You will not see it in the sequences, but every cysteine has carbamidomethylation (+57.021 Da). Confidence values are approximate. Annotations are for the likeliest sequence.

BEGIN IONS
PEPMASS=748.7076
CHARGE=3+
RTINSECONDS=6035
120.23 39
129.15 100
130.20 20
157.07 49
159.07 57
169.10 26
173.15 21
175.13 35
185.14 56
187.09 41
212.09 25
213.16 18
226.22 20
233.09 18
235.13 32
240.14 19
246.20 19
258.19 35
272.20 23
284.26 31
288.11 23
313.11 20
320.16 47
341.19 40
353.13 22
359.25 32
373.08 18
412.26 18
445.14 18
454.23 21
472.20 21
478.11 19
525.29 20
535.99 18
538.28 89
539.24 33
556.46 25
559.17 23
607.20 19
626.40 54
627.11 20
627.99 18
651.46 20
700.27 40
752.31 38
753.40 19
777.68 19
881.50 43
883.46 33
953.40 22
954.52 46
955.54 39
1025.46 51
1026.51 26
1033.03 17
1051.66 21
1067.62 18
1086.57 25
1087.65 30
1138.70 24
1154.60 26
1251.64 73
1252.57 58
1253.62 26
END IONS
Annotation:
y1 +R 175.13
y4 +PHE 538.28
y5 +L 651.46
y6 +T 752.31
y7 +E 881.50
y8 +W 1067.62
y9 +S 1154.60
y10 +P 1251.64
y10 2+ 626.40
y11 2+ +F 700.27
b2 +GV 157.07
a2 129.15
immonium F 120.23
immonium W 159.07
y4 isotope 539.24
y6 isotope 753.40
y10 isotope 1252.57
Call: GVFGDSVALFPSWETLPHER
Chance of being right: 99%
Other contenders: nothing close
Mods: none
Chemical formula: C104H150N26O30
Calculated monoisotopic mass: 2243.1011 Da
Precursor error: -0.1 ppm
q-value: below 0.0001
Source protein: Transcription-repair-coupling factor (mfd, A0R3C5)
Residues: 81-100
Protein's organism: Mycolicibacterium smegmatis

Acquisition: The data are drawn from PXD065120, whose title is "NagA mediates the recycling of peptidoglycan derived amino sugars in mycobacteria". Sample origin: Mycolicibacterium smegmatis. Recorded for this sample: material: whole cells; medium: Middlebrook 7H9; time: mid-exponential phase (OD600 0.8); genotype: nagA deletion mutant. Digest: trypsin. Acquisition instrument: Orbitrap Fusion. Low-resolution MS/MS; allow 0.5 m/z on fragment masses.